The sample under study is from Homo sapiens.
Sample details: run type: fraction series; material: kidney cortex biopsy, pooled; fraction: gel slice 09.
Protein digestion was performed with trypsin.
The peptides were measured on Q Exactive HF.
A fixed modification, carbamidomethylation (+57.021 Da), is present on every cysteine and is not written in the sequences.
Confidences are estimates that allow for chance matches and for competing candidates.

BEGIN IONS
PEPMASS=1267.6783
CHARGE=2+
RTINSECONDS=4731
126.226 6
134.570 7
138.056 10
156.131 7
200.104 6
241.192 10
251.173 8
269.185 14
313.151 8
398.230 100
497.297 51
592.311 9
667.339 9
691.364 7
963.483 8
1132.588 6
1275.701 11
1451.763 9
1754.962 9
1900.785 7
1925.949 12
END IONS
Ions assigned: 398.230 (b3) | 497.297 (b4) | 269.185 (b2) | 1275.701 (y12) | 241.192 (a2) | 592.311 (y5) | 313.151 (int(PSQ)) | 251.173 (b2-H2O)
Possible identities:
* [Acetyl]-LLEVIPSQYSSPTTIATVMNLSK, tentative
Precursor neutral mass: 2533.342 Da